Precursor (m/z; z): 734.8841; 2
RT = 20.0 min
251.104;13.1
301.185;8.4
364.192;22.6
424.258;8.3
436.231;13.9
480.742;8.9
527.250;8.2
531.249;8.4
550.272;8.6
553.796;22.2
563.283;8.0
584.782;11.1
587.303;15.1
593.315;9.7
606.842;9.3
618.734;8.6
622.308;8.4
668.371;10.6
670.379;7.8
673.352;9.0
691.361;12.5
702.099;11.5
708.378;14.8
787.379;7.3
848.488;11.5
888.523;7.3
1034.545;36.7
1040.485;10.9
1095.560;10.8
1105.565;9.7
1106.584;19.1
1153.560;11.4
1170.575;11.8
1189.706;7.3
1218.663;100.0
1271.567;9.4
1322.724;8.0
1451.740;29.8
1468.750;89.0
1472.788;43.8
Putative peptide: SYLAWYQQKPGK (0.99)
Modifications: none | Molecular formula: C70H101N17O18 | Matched intensity: 48% | Bond coverage: 6 of 11 | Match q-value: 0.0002 | Measured neutral mass: 1467.754 Da
Ions assigned:
- 251.104: b2
- 301.185: y3
- 364.192: b3
- 584.782: b9^2
- 668.371: y6-17
- 691.361: y11^2
- 1034.545: y8
- 1040.485: b8
- 1105.565: y9
- 1218.663: y10
- 1468.750: precursor

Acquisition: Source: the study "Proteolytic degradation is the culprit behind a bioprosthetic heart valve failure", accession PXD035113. The sample analysed here came from Homo sapiens. Proteolysis was carried out with trypsin. Analysis was carried out on maXis.